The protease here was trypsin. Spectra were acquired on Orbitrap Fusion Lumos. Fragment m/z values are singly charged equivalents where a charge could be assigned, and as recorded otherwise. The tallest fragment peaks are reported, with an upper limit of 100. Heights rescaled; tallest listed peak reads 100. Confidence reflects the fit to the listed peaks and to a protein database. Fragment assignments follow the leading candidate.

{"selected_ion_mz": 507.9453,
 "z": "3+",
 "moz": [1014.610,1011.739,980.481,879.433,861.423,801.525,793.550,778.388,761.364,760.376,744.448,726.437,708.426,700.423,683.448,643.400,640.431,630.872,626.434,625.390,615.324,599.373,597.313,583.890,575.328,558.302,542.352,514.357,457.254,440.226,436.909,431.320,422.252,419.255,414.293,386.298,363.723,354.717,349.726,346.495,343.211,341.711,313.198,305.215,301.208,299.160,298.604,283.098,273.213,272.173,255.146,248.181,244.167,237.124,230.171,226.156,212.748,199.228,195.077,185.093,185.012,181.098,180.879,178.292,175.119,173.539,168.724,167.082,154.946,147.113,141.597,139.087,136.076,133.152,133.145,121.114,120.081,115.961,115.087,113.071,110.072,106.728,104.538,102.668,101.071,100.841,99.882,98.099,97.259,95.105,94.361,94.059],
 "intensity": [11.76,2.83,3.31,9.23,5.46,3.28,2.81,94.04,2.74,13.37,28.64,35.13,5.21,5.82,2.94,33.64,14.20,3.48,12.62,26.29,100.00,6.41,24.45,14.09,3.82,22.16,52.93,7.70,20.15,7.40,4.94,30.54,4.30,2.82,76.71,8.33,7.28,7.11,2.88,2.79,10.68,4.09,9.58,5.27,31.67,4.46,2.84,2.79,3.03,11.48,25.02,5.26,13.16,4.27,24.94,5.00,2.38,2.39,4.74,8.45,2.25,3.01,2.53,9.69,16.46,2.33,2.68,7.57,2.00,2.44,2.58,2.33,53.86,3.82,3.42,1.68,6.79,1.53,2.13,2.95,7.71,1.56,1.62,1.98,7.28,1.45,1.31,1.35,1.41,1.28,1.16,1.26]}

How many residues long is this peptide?
12 residues long.

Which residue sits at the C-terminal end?
Arginine [R].

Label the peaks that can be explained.
175.119: y1 +R | 272.173: y2 +P | 343.211: y3 +A | 457.254: y4 +N | 558.302: y5 +T | 615.324: y6 +G | 778.388: y7 +Y | 879.433: y8 +T | 440.226: y8 2+ | 980.481: y9 +T | 301.208: b1 +(tmt)-A | 414.293: b2 +L | 542.352: b3 +Q | 643.400: b4 +T | 744.448: b5 +T | 255.146: y2-NH3 | 597.313: y6-H2O | 299.160: y6-H2O 2+ | 760.376: y7-H2O | 761.364: y7-NH3 | 861.423: y8-H2O | 625.390: b4-H2O | 726.437: b5-H2O | 273.213: a1 | 386.298: a2 | 514.357: a3 | 101.071: imm. Q | 136.076: imm. Y | 230.171: cleaved tag

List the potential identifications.
(tmt)-ALQTTYGTNAPR
Assignment confidence: 99%

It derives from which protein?
Aflatoxin B1 aldehyde reductase member 2 (Akr7a2, Q8CG76), residues 287 to 298.

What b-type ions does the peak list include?
b1, b2, b3, b4 and b5.